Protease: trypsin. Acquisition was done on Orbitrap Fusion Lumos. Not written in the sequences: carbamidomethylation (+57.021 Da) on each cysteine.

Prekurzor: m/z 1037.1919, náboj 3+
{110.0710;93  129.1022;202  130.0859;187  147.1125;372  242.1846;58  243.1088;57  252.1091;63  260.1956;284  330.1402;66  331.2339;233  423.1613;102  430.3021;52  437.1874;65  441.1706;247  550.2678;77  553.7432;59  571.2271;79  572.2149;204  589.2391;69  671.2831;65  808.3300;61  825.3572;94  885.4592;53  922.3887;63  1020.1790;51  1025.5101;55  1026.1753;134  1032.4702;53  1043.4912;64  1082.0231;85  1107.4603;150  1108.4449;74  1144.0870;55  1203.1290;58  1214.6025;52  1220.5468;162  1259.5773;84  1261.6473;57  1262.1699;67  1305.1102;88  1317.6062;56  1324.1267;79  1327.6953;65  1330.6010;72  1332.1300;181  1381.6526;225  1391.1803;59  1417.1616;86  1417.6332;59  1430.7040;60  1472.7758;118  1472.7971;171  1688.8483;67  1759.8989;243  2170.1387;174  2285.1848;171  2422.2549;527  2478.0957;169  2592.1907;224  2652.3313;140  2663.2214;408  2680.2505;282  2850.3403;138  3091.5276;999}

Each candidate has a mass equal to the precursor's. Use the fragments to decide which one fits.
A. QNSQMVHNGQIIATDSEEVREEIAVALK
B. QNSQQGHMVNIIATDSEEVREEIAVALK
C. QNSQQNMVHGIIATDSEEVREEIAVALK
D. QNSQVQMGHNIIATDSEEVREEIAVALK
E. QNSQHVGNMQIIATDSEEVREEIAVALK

A
Number of matched b and y ions: 17 for A, 13 for B, 13 for C, 13 for D and 13 for E.

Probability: 0.99
Explained peaks: 2422.2549 is y22, 2663.2214 is b24-NH3, 147.1125 is y1, 260.1956 is y2, 2680.2505 is b24, 441.1706 is b4-NH3, 1759.8989 is y16, 331.2339 is y3, 1381.6526 is b25-NH3 2+, 2592.1907 is b23-NH3, 572.2149 is b5-NH3, 129.1022 is y1-H2O, 130.0859 is y1-NH3, 1332.1300 is b24-NH3 2+, 2285.1848 is y21, 1472.7971 is y13, 2478.0957 is b22-H2O, 1220.5468 is b11-NH3, 1107.4603 is b10-NH3, 2652.3313 is y24, 2850.3403 is b26, 825.3572 is b7, 110.0710 is imm. H, 1305.1102 is b23 2+, 1417.1616 is b26-NH3 2+, 571.2271 is b5-H2O, 589.2391 is b5, 1688.8483 is y15, 330.1402 is b3, 671.2831 is b6-NH3, 437.1874 is int(HNGQ), 922.3887 is b8-NH3, 252.1091 is int(HN), 808.3300 is b7-NH3, 553.7432 is b10-H2O 2+, 1203.1290 is y22-NH3 2+, 242.1846 is y2-H2O, 243.1088 is b2, 1032.4702 is b19-H2O 2+, 430.3021 is y4